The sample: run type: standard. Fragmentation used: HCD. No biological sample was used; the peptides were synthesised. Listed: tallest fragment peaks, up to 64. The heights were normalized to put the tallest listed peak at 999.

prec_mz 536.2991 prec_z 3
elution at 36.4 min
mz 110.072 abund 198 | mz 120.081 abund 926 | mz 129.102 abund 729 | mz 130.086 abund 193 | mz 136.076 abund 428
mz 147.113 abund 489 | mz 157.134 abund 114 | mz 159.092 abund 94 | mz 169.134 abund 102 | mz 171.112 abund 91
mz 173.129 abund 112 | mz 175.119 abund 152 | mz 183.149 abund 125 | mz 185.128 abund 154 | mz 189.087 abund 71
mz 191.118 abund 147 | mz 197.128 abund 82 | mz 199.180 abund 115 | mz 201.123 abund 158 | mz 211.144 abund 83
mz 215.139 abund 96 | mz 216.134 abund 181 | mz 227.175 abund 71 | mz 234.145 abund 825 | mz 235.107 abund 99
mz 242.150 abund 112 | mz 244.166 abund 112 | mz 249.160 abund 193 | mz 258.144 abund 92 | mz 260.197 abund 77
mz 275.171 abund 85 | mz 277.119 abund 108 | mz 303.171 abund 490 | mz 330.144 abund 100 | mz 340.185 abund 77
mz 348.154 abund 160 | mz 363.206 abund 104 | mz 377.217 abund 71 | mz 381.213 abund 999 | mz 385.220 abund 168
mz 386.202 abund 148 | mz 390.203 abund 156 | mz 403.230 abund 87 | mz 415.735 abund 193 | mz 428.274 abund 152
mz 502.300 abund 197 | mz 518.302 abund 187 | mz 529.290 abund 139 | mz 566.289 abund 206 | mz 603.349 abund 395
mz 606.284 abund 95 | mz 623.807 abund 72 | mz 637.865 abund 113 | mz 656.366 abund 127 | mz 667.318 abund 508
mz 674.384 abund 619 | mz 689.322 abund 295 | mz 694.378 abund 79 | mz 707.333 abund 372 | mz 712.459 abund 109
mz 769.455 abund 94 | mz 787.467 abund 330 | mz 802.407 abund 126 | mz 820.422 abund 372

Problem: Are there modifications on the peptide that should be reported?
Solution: No, nothing to report.

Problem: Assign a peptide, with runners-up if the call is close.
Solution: NKSEFTILATVQQK
Probability: 0.99

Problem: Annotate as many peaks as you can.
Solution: 147.11 (y1), 275.17 (y2), 403.23 (y3), 502.30 (y4), 603.35 (y5), 674.38 (y6), 787.47 (y7), 606.28 (b5), 707.33 (b6), 820.42 (b7), 129.10 (y1-H2O), 130.09 (y1-NH3), 258.14 (y2-NH3), 385.22 (y3-H2O), 386.20 (y3-NH3), 656.37 (y6-H2O), 769.46 (y7-H2O), 689.32 (b6-H2O), 802.41 (b7-H2O), 120.08 (imm F)

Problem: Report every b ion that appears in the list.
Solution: b5, b6 and b7.

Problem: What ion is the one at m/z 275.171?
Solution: The peak at m/z 275.171 is assigned to y2, which represents the last 2 residues (QK), charge 1+.